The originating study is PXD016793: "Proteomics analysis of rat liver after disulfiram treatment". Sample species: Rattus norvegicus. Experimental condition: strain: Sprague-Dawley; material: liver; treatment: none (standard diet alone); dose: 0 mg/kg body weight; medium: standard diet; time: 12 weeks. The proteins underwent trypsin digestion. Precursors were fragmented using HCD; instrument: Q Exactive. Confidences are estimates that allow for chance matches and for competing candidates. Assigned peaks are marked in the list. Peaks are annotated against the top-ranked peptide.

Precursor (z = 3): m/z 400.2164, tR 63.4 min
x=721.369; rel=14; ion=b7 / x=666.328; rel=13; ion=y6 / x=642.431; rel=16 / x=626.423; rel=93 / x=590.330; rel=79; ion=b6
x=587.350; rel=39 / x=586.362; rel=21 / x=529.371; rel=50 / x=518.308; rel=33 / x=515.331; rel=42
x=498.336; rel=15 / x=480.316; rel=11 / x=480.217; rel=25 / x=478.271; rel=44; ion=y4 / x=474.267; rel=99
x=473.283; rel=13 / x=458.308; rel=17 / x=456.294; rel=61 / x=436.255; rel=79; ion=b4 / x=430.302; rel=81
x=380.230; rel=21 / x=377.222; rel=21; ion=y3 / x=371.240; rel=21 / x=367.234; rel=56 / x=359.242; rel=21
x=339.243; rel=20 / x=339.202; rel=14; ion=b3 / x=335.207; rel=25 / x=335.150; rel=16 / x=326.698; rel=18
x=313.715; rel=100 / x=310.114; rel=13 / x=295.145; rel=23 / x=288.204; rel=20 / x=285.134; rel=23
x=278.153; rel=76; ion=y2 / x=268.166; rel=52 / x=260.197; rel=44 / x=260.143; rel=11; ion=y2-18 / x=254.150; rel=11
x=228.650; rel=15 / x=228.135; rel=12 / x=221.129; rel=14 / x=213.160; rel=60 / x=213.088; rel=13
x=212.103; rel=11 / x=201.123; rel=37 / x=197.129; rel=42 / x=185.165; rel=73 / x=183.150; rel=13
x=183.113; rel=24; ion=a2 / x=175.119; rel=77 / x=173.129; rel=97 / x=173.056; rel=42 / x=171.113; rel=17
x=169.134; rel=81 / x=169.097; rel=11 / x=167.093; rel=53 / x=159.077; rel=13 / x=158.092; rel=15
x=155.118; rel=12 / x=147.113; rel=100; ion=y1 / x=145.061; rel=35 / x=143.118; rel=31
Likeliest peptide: [-18.0106]-EVKPPGMTVMK (prob. 0.55)